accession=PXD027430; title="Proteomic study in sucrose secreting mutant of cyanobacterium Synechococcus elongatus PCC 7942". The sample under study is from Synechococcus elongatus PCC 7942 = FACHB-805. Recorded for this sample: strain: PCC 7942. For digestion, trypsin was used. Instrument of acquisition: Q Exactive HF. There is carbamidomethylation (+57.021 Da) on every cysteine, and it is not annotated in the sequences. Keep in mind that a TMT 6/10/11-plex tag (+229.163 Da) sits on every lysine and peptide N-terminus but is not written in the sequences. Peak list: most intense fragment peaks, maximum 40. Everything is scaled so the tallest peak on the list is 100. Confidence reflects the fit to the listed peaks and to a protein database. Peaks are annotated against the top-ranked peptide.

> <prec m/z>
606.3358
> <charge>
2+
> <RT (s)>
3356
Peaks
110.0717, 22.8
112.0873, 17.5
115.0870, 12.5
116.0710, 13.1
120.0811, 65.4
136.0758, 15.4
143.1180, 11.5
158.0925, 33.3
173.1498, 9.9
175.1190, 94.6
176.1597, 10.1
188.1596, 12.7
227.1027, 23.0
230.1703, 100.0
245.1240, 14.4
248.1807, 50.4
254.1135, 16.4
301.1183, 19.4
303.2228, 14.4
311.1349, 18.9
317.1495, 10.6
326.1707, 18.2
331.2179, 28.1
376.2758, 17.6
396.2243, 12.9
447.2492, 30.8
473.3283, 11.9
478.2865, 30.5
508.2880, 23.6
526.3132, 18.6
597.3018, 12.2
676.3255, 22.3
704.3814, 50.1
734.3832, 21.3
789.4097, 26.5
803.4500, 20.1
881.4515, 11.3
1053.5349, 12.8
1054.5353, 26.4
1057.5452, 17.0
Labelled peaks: 175.12 y1 +R | 508.29 y4 +VFS | 734.38 y6 +PE | 881.45 y7 +F | 331.22 b1 +T | 478.29 b2 +F | 704.38 b4 +PE | 803.45 b5 +V | 158.09 y1-NH3 | 245.12 y2-NH3 | 303.22 a1 | 227.10 internal-PE | 326.17 internal-PEV | 112.09 immonium R-NH3 | 120.08 immonium F | 230.17 tag ion
Matches: {"TFPEVFSR": 0.99}
Mods: only the fixed ones; Precursor error: +1.8 ppm; Explained intensity: 57%; Cleavages seen: 5 of 7; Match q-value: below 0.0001; Observed mass: 1210.657 Da; Order not shown by the fragments: P3-E4, F6-S7